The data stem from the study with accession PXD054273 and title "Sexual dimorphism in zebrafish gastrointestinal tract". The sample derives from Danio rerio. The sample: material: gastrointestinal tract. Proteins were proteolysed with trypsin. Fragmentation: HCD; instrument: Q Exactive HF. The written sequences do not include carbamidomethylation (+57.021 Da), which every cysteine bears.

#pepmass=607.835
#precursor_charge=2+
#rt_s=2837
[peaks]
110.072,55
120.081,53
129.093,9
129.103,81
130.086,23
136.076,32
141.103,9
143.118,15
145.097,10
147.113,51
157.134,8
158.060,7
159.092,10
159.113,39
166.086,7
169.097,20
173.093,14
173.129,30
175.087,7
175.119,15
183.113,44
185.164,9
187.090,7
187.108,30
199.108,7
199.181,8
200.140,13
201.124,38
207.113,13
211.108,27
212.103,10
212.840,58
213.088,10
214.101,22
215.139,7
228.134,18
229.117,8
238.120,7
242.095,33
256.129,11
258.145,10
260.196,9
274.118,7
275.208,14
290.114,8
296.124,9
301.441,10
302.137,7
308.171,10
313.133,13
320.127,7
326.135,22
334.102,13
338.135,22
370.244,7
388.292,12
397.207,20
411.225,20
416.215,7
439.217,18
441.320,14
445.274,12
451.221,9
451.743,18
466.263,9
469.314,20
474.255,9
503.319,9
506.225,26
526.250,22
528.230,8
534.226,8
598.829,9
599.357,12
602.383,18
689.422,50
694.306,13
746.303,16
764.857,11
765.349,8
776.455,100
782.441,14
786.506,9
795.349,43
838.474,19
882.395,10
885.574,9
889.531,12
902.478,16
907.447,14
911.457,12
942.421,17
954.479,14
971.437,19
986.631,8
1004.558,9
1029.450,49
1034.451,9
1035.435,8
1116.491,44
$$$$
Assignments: [(776.455, "y7"), (129.103, "y1-18"), (147.113, "y1"), (689.422, "y6"), (183.113, "a2"), (211.108, "b2"), (130.086, "y1-17"), (526.250, "b5"), (326.135, "b3"), (411.225, "a4"), (439.217, "b4"), (602.383, "y5"), (275.208, "y2"), (445.274, "y8(2+)"), (388.292, "y3"), (889.531, "y8"), (598.829, "parent-18(2+)"), (1004.558, "y9"), (503.319, "y4"), (302.137, "SVD internal")]
Peptide: (-17.03)-QVDLSSVDLKK, very strong, 99%
Mods: cyclisation to pyroglutamate on the N-terminus; Calculated mass: 1213.6554 Da; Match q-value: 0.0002; Organism: Danio rerio; Measured neutral mass: 1213.655 Da